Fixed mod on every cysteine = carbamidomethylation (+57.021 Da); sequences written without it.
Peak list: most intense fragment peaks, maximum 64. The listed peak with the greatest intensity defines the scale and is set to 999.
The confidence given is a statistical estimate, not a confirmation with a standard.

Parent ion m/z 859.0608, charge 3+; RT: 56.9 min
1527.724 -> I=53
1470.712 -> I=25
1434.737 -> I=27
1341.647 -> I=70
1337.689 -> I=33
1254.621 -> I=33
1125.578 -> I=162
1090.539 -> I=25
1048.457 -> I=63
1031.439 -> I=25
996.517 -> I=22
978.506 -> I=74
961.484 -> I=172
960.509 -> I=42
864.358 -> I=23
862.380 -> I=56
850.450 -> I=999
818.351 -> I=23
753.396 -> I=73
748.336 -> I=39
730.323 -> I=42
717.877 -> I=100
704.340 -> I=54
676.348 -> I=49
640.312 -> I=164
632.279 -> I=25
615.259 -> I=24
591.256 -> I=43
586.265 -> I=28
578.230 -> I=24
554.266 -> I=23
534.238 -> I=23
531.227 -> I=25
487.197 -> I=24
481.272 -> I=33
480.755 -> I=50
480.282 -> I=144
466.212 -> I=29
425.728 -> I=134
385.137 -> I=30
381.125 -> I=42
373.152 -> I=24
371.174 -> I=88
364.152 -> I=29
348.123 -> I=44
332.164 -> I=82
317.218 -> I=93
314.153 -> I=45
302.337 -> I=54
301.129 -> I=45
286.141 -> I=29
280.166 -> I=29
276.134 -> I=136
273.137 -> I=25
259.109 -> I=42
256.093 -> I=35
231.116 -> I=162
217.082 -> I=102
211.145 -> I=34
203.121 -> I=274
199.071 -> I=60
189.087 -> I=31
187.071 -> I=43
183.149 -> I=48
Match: MVTMDGLNWGESEFQPLCYGLK
Estimated confidence: 99%
Close rivals: none close
Modifications: only the fixed ones | Molecular formula: C114H171N27O35S3 | Calculated monoisotopic mass: 2574.1593 Da | Precursor error: +0.5 ppm | Matched intensity: 83% | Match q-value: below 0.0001 | Observed mass: 2574.161 Da | Order not shown by the fragments: M1-V2, M4-D5, G6-L7, G10-E11, G20-K22
Interpreted peaks: internal PL-CO 183.149; internal GE 187.071; internal ES-CO 189.087; internal ES-H2O 199.071; a2 203.121; internal PL 211.145; internal ES 217.082; b2 231.116; internal NW-CO 273.137; internal FQ 276.134; internal DGL 286.141; internal NW 301.129; b3-H2O 314.153; y3 317.218; b3 332.164; internal TMD 348.123; internal SEF 364.152; internal PLC 371.174; internal WGE 373.152; internal CYG 381.125; y7²⁺ 425.728; y4 480.282; internal NWGE 487.197; internal PLCY 534.238; b5 578.230; internal PLCYG 591.256; y5 640.312; internal PLCYGL 704.340; b7-H2O 730.323; b7 748.336; y6 753.396; y7 850.450; b8 862.380; y8-NH3 961.484; y8 978.506; b9-NH3 1031.439; b9 1048.457; y9 1125.578; y10 1254.621; y11 1341.647; y13 1527.724

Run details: Sample origin: Giardia duodenalis assemblage B. The study tests how stable transfection with a plasmid expressing a foreign gene (E. coli glucuronidase A, GusA, with a puromycin resistance marker) changes the whole proteome of Giardia lamblia WBC6 trophozoites. Untransfected and GusA-transfected trophozoites were compared by label-free shotgun proteomics with three biological replicates each and three repeat injections. Sample conditions: strain: WBC6; material: trophozoites; genotype: wild type (untransfected); medium: modified TYI-S-33. Proteins were subjected to digestion with trypsin. Instrument and fragmentation method: Q Exactive HF, HCD.